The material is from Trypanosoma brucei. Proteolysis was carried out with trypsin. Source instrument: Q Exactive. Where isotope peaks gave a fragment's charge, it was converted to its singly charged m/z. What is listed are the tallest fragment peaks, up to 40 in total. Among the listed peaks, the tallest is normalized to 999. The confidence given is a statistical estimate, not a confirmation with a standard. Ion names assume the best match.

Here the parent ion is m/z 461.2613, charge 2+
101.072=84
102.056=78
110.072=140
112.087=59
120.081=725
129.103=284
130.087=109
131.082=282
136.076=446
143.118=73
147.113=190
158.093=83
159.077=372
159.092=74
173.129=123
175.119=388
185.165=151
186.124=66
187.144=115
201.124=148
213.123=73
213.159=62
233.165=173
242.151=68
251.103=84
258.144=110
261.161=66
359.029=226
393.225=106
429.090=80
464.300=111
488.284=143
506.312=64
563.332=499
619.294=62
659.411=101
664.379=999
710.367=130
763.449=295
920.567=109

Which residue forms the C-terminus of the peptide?
R, arginine.

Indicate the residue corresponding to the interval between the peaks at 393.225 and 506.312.
A gap of 113.087 fits leucine or isoleucine (L/I), residue mass 113.084.

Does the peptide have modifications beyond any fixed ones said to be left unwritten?
No, nothing to report.

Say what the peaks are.
175.12 [y1 +R] | 393.23 [y3 +AF] | 506.31 [y4 +L] | 563.33 [y5 +G] | 664.38 [y6 +T] | 763.45 [y7 +V] | 159.08 [b2 +SA] | 258.14 [b3 +V] | 158.09 [y1-NH3] | 131.08 [a2] | 173.13 [internal-VT-CO] | 201.12 [internal-VT] | 242.15 [internal-GLA] | 112.09 [imm(R-NH3)] | 120.08 [imm(F)]

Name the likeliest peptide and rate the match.
SAVTGLAFR
Confidence: 0.99

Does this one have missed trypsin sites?
No.

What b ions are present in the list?
b2 and b3.